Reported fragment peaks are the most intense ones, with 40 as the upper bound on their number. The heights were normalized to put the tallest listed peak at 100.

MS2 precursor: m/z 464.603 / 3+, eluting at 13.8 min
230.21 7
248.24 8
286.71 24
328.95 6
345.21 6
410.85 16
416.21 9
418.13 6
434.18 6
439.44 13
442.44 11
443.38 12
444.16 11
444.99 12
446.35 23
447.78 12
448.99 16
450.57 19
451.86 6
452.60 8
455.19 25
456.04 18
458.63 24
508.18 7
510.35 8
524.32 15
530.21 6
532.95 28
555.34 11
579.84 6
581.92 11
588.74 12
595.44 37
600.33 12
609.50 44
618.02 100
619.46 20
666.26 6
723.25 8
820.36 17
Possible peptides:
1. (tmt)-SVRPGASYK(ac)R | 0.99
Elemental formula: C58[13C]4H103N18[15N]O17
Theoretical neutral mass: 1390.7884 Da
Matched intensity: 36%
Cleavages seen: 8 of 9
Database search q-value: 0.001
Protein: Periphilin-1 (PPHLN1, Q8NEY8)
Position in protein: 172-181
Protein's organism: Homo sapiens
Precursor neutral mass: 1390.787 Da
Fragment assignments: b3++ = 286.71, y2 = 345.21, y7++ = 410.85, b2 = 416.21, precursor-H2O+++ = 458.63, y3 = 508.18, b8++ = 524.32, b3-NH3 = 555.34, y4 = 595.44, b9-H2O++ = 600.33, b9++ = 609.50, y5 = 666.26, y6 = 723.25, y7 = 820.36

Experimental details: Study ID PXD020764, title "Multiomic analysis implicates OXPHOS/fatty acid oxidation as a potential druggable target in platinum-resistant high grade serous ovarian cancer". The analysed material came from Homo sapiens. Conditions of this sample: material: cells; health: high grade serous ovarian cancer; extract: acetyl-lysine peptide enrichment (acetylome); multiplexed conditions: cell line pairs (platinum-sensitive and resistant), carboplatin 8 h, 24 h or vehicle, plus bridge channel. Enzymatic digestion was performed using trypsin. Spectra were acquired by CID fragmentation; the instrument was Orbitrap Fusion. MS2 resolution: low (0.5 m/z tolerance).